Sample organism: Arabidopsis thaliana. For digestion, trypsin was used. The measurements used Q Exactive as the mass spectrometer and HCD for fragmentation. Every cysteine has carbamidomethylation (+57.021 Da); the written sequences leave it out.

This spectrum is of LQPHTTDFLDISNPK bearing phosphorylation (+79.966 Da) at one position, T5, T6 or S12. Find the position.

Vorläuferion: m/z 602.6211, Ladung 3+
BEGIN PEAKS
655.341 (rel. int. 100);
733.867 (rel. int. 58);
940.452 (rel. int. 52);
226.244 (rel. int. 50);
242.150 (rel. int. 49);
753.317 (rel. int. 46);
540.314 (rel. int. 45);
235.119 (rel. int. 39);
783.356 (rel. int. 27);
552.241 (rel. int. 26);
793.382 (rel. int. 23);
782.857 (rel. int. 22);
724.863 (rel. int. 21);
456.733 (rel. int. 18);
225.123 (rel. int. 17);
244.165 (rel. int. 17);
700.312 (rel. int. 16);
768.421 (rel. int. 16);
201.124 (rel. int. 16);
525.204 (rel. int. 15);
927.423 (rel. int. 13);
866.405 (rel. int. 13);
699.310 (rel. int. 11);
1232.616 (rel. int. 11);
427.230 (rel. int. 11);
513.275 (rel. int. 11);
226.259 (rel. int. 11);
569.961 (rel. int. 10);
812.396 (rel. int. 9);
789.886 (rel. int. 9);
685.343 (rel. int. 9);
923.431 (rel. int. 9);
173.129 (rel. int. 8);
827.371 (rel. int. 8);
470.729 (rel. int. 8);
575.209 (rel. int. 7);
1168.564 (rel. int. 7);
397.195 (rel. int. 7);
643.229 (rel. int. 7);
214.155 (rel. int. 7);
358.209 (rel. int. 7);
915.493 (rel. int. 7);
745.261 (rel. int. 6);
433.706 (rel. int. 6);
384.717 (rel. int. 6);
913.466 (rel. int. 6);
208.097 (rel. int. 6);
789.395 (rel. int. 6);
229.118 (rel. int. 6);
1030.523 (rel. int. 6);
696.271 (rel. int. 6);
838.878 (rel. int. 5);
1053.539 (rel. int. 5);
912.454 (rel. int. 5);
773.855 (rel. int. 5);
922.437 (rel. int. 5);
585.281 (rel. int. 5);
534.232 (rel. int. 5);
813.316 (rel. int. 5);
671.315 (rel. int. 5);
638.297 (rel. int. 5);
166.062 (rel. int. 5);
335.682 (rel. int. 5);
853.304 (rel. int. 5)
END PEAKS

The assignment to S12 agrees with y6 at 753.317, b7 at 793.382 and b8 at 940.452, while the assignment to T6 does not. Placement on S12 fits y6 at 753.317, b7 at 793.382 and b8 at 940.452; placement on T5 does not. The residue carrying it is S12: LQPHTTDFLDIS(+79.97)NPK.

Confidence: almost certain, 99%
What each peak is:
244.165 y2
358.209 y3
525.204 y4
638.297 y5
753.317 y6
866.405 y7
433.706 y7^2
782.857 y13^2
242.150 b2
793.382 b7
397.195 b7^2
940.452 b8
470.729 b8^2
1053.539 b9
1168.564 b10
427.230 y4-98
540.314 y5-98
655.341 y6-98
768.421 y7-98
384.717 y7-98^2
915.493 y8-98
1030.523 y9-98
1232.616 y11-98
685.343 y12-98^2
733.867 y13-98^2
773.855 y13-18^2
225.123 b2-17
922.437 b8-18
923.431 b8-17
214.155 a2
912.454 a8
569.961 parent-98^3
201.124 LD-28 internal
229.118 LD internal
235.119 PH internal
552.241 PHTTD internal
699.310 PHTTDF internal
783.356 y13^2 isotope